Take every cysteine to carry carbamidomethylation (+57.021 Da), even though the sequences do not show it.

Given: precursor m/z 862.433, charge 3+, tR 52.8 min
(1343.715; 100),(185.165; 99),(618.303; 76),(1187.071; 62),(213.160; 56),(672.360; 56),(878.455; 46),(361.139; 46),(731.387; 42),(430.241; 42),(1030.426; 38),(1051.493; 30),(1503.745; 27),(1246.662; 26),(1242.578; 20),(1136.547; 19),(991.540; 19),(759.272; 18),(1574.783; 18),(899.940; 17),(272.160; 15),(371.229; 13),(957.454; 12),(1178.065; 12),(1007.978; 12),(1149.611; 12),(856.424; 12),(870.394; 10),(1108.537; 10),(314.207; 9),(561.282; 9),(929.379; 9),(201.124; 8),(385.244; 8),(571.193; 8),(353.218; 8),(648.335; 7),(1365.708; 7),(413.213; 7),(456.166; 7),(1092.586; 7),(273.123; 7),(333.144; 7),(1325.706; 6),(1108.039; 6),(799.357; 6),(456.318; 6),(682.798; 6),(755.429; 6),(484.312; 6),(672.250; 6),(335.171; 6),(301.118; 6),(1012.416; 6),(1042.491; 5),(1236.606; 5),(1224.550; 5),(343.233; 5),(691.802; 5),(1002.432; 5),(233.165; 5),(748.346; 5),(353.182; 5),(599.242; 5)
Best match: IVTGLSTN(+0.98)SHACPPGTLFIGMPGTR
Confidence: secure, 99%
Calculated mass: 2584.2778 Da | Explained intensity: 80% | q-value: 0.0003 | Measured neutral mass: 2584.277 Da | Order not fixed by the main ion series: P22-R25
Ions assigned: 185.165 [a2], 201.124 [VT internal], 213.160 [b2], 272.160 [TGL internal], 314.207 [b3], 343.233 [a4], 353.182 [PPGT internal], 353.218 [b4-H2O], 371.229 [b4], 413.213 [y4-NH3], 430.241 [y4], 456.166 [SHAC internal], 456.318 [a5], 484.312 [b5], 561.282 [y5], 618.303 [y6], 672.360 [y13²⁺], 731.387 [y7], 856.424 [y16²⁺], 878.455 [y8], 899.940 [y17²⁺], 957.454 [y18²⁺], 991.540 [y9], 1007.978 [y19²⁺], 1042.491 [y20-H2O²⁺], 1051.493 [y20²⁺], 1092.586 [y10], 1108.039 [y21²⁺], 1108.537 [y21²⁺ 13C], 1136.547 [y22²⁺], 1149.611 [y11], 1178.065 [y23-H2O²⁺], 1187.071 [y23²⁺], 1236.606 [y24²⁺], 1242.578 [b12], 1246.662 [y12], 1325.706 [y13-H2O], 1343.715 [y13], 1503.745 [y14], 1574.783 [y15]

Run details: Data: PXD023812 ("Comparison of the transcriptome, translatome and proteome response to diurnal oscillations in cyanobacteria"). The sample was prepared from Synechocystis sp. PCC 6803 substr. GT-I. Sample conditions: strain: PCC 6803 substrain GT-I; material: cells; medium: BG-11; setting: turbidostat photobioreactor, artificial day-night light regime, 7% CO2. Protease: trypsin. Mass spectrometer Q Exactive HF, fragmentation HCD.